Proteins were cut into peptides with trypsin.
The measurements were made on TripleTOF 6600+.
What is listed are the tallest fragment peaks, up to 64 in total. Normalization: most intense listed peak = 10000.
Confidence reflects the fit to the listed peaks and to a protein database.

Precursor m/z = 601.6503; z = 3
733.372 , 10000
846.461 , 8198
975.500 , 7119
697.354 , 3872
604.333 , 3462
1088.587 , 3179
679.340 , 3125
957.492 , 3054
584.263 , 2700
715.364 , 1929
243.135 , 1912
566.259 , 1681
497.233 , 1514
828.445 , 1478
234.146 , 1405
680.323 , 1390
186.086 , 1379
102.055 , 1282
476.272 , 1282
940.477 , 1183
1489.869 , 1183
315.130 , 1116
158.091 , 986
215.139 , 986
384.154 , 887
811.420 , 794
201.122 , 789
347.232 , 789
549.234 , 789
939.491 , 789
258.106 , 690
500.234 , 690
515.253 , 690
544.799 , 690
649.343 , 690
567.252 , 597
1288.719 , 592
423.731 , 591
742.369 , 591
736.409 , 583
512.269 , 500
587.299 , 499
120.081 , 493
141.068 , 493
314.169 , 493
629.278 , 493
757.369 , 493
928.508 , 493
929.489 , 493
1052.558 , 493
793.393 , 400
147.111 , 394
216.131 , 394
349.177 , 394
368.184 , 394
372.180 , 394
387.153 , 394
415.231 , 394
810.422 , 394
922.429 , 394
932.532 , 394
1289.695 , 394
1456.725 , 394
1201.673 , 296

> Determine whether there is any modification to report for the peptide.
Modifications to report: none.

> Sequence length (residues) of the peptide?
Length: 16 residues.

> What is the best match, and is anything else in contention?
NAESLSILEIEQEISK
Chance of being right: 0.99

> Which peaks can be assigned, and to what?
102.055 Imm-E; 147.111 y1; 158.091 a2; 186.086 b2; 215.139 internal LE-CO; 216.131 y2-H2O; 234.146 y2; 243.135 internal LE; 315.130 b3; 347.232 y3; 372.180 internal EIE; 384.154 b4-H2O; 387.153 internal EQE; 423.731 y7++; 476.272 y4; 497.233 b5-H2O; 500.234 internal EIEQ; 515.253 b5; 544.799 y9++; 584.263 b6-H2O; 587.299 y5-NH3; 604.333 y5; 697.354 b7-H2O; 715.364 b7; 733.372 y6; 736.409 y13-NH3++; 811.420 b8-NH3; 828.445 b8; 846.461 y7; 939.491 b9-H2O; 940.477 b9-NH3; 957.492 b9; 975.500 y8; 1052.558 b10-H2O; 1088.587 y9; 1201.673 y10; 1288.719 y11; 1456.725 b13

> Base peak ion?
m/z 733.372 is due to y6, that is, the last 6 residues (EQEISK), charge 1+.

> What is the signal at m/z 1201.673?
m/z 1201.673 is labelled y10, which refers to the last 10 residues (ILEIEQEISK), charge 1+.

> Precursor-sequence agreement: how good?
theoretical_mz=601.6509; error=-1.0 ppm.

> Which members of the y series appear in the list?
y1, y2, y3, y4, y5, y6, y7, y8, y9, y10 and y11.